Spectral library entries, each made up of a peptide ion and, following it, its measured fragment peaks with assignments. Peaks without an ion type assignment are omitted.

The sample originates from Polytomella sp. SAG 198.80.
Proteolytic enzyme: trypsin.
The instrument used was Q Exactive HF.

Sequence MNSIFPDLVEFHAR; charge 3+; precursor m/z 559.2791
104.053 2 imm M
110.071 2 imm H
120.081 4 imm F
175.118 2 y1
213.087 6 int(PD)
246.090 2 b2
257.140 1 int(FH-CO)
285.133 2 int(FH)
326.171 9 int(PDL)
333.123 4 b3
360.155 3 int(FPD)
366.186 1 y3-NH3
383.209 7 y3
414.177 1 int(EFH)
425.239 1 int(PDLV)
428.195 2 b4-H2O
436.242 1 y7²⁺
445.243 2 int(SIFP)
473.238 2 int(IFPD)
513.256 2 y4-NH3
530.284 19 y4
542.279 19 y9²⁺
615.813 5 y10²⁺
641.315 6 y5-H2O
659.324 51 y5
758.393 53 y6
838.410 3 precursor²⁺
871.479 47 y7
986.503 56 y8
1066.532 6 y9-NH3
1083.556 100 y9
1230.613 23 y10
Confidence: confident

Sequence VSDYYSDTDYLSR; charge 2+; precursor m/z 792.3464
136.076 4 imm Y
175.119 2 y1
187.108 1 b2
251.102 4 int(YS)
279.098 1 int(DY)
284.125 4 b3-H2O
299.139 2 int(YY-CO)
302.134 7 b3
327.132 2 int(YY)
366.131 4 int(SDY)
375.230 1 y3
538.298 20 y4
653.320 4 y5
754.375 28 y6
869.400 19 y7
938.418 11 y8-H2O
956.428 100 y8
1119.496 87 y9
1282.550 30 y10
1397.571 23 y11
1484.624 18 y12
Confidence: confident

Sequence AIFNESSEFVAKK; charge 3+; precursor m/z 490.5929
120.081 45 imm F
129.103 8 y1-H2O
157.134 40 a2
185.129 12 b2
275.209 8 y2
346.246 14 y3
445.314 13 y4
503.765 6 y9-H2O²⁺
592.382 18 y5
721.427 13 y6
808.452 45 y7
895.483 100 y8
1024.525 88 y9
Confidence: confident

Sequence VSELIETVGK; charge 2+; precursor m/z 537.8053
129.102 33 y1-H2O
147.113 21 y1
204.134 16 y2
298.140 18 b3-H2O
303.204 17 y3
330.166 15 int(SEL)
404.251 26 y4
515.281 22 y5-H2O
533.293 80 y5
646.376 94 y6
759.457 85 y7
888.499 56 y8
975.533 100 y9
Confidence: confident